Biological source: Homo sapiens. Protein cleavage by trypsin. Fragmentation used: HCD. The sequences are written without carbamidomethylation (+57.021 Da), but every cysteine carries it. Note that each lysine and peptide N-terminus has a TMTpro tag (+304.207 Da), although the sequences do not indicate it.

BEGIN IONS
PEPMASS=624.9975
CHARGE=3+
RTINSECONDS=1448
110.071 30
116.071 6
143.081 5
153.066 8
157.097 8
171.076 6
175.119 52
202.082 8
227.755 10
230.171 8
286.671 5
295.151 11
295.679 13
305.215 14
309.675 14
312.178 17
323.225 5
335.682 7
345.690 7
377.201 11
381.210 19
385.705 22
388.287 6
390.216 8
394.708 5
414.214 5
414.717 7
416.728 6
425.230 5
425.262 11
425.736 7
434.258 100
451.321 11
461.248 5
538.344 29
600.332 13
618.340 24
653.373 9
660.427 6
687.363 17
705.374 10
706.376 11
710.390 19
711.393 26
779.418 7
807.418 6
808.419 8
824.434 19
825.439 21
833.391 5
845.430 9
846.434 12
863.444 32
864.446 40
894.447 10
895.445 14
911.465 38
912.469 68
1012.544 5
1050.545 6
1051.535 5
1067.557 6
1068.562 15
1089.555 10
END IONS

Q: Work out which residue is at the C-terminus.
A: R (arginine).

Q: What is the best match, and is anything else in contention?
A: EPSSTGVSNGDLLHR (99%)

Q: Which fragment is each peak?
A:
110.071 → imm H
157.097 → internal GV
175.119 → y1
202.082 → internal SN
295.151 → y2-NH3
305.215 → cleaved tag
312.178 → y2
425.262 → y3
434.258 → b1
538.344 → y4
600.332 → b3-H2O
618.340 → b3
653.373 → y5
687.363 → b4-H2O
705.374 → b4
710.390 → y6
807.418 → y7-NH3
824.434 → y7
845.430 → b6-H2O
863.444 → b6
894.447 → y8-NH3
911.465 → y8
1067.557 → y10